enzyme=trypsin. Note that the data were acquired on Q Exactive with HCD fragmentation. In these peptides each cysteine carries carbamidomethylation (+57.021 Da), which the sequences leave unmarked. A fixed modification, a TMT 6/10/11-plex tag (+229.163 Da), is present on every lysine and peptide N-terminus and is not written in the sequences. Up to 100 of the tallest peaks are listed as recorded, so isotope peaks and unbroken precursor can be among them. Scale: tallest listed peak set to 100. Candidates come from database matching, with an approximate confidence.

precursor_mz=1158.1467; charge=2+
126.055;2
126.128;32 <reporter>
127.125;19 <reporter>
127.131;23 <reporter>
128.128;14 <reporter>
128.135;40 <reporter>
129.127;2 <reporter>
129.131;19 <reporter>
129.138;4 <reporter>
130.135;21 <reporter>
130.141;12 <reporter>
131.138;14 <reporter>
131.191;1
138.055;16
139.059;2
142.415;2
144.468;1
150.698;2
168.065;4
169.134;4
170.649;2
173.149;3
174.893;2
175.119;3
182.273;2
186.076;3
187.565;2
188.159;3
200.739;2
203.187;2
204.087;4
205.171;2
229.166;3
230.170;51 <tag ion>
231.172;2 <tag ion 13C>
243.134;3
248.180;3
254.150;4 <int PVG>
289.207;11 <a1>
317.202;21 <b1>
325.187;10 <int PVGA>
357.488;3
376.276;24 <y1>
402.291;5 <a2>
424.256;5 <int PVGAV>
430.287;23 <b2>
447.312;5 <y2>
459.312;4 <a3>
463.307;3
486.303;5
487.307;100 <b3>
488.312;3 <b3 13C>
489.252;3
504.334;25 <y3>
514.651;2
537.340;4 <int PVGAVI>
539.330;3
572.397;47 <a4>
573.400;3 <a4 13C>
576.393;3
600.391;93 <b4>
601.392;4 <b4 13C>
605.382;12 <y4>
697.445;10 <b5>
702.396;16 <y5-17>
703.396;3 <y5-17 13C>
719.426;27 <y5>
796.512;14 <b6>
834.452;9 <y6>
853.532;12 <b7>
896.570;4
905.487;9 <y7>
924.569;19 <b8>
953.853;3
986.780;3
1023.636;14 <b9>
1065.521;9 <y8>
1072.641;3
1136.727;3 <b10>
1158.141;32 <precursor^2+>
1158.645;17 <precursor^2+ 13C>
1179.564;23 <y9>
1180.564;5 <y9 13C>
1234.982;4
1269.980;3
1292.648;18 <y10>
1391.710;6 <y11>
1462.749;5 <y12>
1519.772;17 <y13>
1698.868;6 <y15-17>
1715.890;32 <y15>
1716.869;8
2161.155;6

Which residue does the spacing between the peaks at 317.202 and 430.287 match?
Here the gap is 113.085, a match for leucine or isoleucine (L/I) with its residue mass of 113.084.

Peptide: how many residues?
19 residues in total.

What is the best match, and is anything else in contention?
SLGLPVGAVINCADNTGAK
Match confidence: high

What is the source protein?
Large ribosomal subunit protein uL14 (RPL23, P62829), residues 17 to 35.

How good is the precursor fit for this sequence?
theoretical_mz=1158.1433; error=+2.9 ppm.